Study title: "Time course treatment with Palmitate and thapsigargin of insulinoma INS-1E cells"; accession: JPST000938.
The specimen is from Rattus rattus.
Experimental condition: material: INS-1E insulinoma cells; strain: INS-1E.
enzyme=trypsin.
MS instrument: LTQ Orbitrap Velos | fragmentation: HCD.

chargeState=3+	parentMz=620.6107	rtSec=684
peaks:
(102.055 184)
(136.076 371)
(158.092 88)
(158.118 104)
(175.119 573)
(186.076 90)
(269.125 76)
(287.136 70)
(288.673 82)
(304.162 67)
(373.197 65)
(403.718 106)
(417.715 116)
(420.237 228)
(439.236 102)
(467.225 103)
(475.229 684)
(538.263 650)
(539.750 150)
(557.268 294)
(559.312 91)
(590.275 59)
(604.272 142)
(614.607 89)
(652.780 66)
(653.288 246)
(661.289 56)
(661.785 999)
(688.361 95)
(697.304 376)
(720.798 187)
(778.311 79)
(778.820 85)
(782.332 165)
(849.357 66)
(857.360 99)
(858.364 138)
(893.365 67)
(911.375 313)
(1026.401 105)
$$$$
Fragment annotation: 102.06: imm. E, 136.08: imm. Y, 158.09: y1-NH3, 175.12: y1, 287.14: y2-NH3, 288.67: b2^2, 304.16: y2, 417.72: b4^2, 420.24: b1, 467.23: y3, 475.23: b5^2, 538.26: y4, 539.75: b6^2, 559.31: b2-NH3, 604.27: b7^2, 614.61: parent-H2O^3, 652.78: b8-H2O^2, 653.29: y5, 661.79: b8^2, 688.36: b3-NH3, 697.30: b9^2, 720.80: y11^2, 782.33: y6, 893.37: y7-H2O, 911.38: y7, 1026.40: y8
Peptide matches:
  [+304.2054]-DREEDEEDAYER, probability 0.99
Elemental formula: C68[13C]7H114N21[15N]O33; Backbone bonds with an ion: 10 of 11; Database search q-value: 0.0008; Neutral mass: 1858.810 Da; Residues the ladder does not order: none